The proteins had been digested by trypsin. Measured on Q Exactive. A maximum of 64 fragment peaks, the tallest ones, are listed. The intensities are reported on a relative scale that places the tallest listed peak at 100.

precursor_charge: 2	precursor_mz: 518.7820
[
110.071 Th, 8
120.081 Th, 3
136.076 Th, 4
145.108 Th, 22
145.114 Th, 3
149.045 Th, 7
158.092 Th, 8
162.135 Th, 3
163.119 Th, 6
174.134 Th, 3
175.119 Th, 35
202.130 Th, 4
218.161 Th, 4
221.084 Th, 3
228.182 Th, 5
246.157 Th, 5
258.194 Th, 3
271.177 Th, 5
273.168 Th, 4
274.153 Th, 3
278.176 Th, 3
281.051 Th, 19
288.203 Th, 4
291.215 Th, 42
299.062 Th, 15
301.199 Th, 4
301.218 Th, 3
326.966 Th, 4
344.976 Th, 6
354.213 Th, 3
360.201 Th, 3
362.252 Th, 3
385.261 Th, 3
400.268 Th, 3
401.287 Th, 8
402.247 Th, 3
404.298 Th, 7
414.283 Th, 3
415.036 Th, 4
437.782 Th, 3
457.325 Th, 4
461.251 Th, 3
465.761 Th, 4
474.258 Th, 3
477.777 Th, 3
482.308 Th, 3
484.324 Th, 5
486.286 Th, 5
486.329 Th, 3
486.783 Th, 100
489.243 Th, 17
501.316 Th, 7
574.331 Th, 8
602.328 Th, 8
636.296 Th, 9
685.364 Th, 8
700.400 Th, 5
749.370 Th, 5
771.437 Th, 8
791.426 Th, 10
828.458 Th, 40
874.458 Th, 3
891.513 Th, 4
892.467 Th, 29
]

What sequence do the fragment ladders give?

The precursor at m/z 518.7820 with charge 2+ has a neutral mass of 1035.549 Da.

b series (read from the N-terminus; start 1.007, a proton):
b1 202.130: +201.123 = G with the terminal +144.10
b2 273.168: +71.038 = A
b3 360.201: +87.033 = S
b4 489.243: +129.042 = E
b5 602.328: +113.085 = L/I
Last b ion to MH+ minus water: 416.22 = residues not identified by this step

That gives (+144.10)-GASEL<gap 416.22>; these steps do not settle the rest. Any L could be I.

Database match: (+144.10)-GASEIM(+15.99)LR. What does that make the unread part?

M(+15.99)LR accounts for the 416.22 gap (calc. 416.221).
The whole peptide comes to 1035.550 Da, against 1035.549 measured.

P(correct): 99%
Peak annotations: 175.119 -> y1, 288.203 -> y2, 202.130 -> b1, 273.168 -> b2, 360.201 -> b3, 489.243 -> b4, 602.328 -> b5, 158.092 -> y1-17, 271.177 -> y2-17, 484.324 -> y4-64, 700.400 -> y6-64, 771.437 -> y7-64, 685.364 -> b6-64, 174.134 -> a1, 461.251 -> a4, 574.331 -> a5, 486.783 -> parent-64(2+), 145.108 -> cleaved tag